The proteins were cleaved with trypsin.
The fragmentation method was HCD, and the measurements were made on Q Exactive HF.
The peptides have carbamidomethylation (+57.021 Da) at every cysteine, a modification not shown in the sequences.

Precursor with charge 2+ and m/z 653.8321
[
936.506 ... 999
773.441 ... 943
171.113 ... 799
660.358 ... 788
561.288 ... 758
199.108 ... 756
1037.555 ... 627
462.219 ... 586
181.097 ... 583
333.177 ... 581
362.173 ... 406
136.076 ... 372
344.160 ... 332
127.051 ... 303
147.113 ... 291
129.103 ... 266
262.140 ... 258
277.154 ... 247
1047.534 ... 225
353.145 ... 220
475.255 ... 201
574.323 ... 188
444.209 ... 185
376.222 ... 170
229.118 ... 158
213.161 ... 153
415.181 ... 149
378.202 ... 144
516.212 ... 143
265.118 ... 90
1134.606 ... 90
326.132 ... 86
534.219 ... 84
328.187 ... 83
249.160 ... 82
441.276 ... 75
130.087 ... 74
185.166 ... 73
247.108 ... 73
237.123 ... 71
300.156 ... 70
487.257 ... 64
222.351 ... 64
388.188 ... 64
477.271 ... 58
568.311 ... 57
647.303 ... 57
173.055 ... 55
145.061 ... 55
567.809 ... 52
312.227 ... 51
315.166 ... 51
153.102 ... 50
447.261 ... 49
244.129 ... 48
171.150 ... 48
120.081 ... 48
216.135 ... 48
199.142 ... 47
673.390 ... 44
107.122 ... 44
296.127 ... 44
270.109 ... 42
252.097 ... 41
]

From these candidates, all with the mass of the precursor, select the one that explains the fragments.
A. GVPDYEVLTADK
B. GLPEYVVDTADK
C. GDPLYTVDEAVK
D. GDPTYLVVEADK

D, GDPTYLVVEADK.

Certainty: very high
Explained peaks:
  147.113 y1
  262.140 y2
  333.177 y3
  462.219 y4
  561.288 y5
  660.358 y6
  773.441 y7
  936.506 y8
  1037.555 y9
  1134.606 y10
  567.809 y10^2
  173.055 b2
  270.109 b3
  534.219 b5
  647.303 b6
  129.103 y1-H2O
  130.087 y1-NH3
  244.129 y2-H2O
  315.166 y3-H2O
  444.209 y4-H2O
  252.097 b3-H2O
  353.145 b4-H2O
  516.212 b5-H2O
  145.061 a2
  171.113 int PT-CO
  171.150 int VV-CO
  181.097 int PT-H2O
  185.166 int LV-CO
  199.108 int PT
  199.142 int VV
  213.161 int LV
  229.118 int VE
  237.123 int TY-CO
  247.108 int TY-H2O
  249.160 int YL-CO
  265.118 int TY
  277.154 int YL
  300.156 int VEA
  312.227 int LVV
  328.187 int VVE
  344.160 int PTY-H2O
  362.173 int PTY
  376.222 int YLV
  378.202 int TYL
  415.181 int VEAD
  475.255 int PTYL
  477.271 int TYLV
  574.323 int PTYLV
  673.390 int PTYLVV
  136.076 imm. Y
  568.311 y10^2+i